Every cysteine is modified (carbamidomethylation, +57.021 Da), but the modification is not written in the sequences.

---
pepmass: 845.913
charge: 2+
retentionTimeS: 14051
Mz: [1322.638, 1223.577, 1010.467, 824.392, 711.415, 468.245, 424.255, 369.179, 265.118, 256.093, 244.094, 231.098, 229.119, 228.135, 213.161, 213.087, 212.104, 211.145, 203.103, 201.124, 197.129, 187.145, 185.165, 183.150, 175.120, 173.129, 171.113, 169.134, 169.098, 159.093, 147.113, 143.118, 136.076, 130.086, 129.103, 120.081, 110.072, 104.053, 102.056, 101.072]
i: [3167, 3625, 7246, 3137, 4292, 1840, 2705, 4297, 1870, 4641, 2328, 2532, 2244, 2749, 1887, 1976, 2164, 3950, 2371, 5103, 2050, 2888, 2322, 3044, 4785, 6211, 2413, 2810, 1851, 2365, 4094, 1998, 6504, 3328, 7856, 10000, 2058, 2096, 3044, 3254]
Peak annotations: 175.120 = y1 +R | 824.392 = y7 | 1010.467 = y8 +W | 1223.577 = y10 +NV | 1322.638 = y11 +V | 256.093 = b2 +[+43.0058]-DP | 369.179 = b3 +I | 468.245 = b4 +V | 424.255 = int PIVN | 102.056 = immonium E | 136.076 = immonium Y | 159.093 = immonium W
Best match: [+43.0058]-DPIVNVWYSVNGER
Chance of being right: 0.90
Mods: carbamylation on the N-terminus; Elemental formula: C75H111N21O24; Calculated monoisotopic mass: 1689.8111 Da; Bonds covered: 6 of 13; Protein match: Eukaryotic translation initiation factor 3 subunit I (EIF3I, Q13347); Protein positions: 31-44; Neutral mass: 1689.811 Da; Stretches of unproven order: D1-P2, N5-V6, Y8-E13

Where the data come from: The specimen is from Homo sapiens. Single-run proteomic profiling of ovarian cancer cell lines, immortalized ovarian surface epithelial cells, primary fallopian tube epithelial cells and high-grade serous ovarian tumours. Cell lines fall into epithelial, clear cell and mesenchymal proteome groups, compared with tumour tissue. Recorded for this sample: material: cell line; strain: IGROV1. Digestion enzyme: trypsin. Fragmentation = HCD.